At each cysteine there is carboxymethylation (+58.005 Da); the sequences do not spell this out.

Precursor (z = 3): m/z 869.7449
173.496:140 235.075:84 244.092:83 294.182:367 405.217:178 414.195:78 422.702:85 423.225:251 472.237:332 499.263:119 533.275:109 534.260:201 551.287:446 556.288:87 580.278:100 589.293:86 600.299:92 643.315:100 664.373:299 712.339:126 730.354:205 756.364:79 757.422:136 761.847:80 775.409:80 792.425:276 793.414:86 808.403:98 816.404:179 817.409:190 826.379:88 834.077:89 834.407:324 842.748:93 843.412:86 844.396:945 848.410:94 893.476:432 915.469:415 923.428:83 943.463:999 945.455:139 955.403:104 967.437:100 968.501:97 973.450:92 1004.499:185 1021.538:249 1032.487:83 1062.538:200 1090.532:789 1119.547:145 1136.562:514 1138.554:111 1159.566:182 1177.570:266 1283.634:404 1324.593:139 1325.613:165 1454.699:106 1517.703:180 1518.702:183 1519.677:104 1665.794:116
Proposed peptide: RAAAEGSSNVFSM[+15.9949]FDQTQIQEFK
Match confidence: 99%
Mods: oxidation on M13; Formula: C112H171N31O39S; Monoisotopic mass: 2606.2071 Da; Precursor error: +2.2 ppm; Share of listed intensity explained: 79%
Fragment matches: {"y2": 294.18, "y3": 423.23, "y4": 551.29, "y5": 664.37, "y6": 792.43, "y7": 893.48, "y8": 1021.54, "y9": 1136.56, "y10": 1283.63, "y12": 1517.70, "b5": 499.26, "b6": 556.29, "b7": 643.32, "b8": 730.35, "b9": 844.40, "b9++": 422.70, "b10": 943.46, "b10++": 472.24, "b11": 1090.53, "b12": 1177.57, "b12++": 589.29, "b13": 1324.59, "y3-H2O": 405.22, "y4-H2O": 533.28, "y4-NH3": 534.26, "y6-NH3": 775.41, "y8-NH3": 1004.50, "y9-NH3": 1119.55, "b8-H2O": 712.34, "b9-H2O": 826.38, "b9-NH3++": 414.20, "b12-H2O": 1159.57, "b12-H2O++": 580.28, "a9": 816.40, "a10": 915.47, "a11": 1062.54, "parent-CH4SO+++": 848.41, "internal SM[+15.9949]": 235.08, "internal DQ": 244.09, "y12 iso1": 1518.70}

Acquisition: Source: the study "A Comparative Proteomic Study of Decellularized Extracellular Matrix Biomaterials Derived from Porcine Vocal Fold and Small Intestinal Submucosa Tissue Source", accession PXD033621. Species: Sus scrofa. Recorded for this sample: material: vocal fold; treatment: decellularized. Proteins were cut into peptides with trypsin. Note that the instrument was Orbitrap Fusion.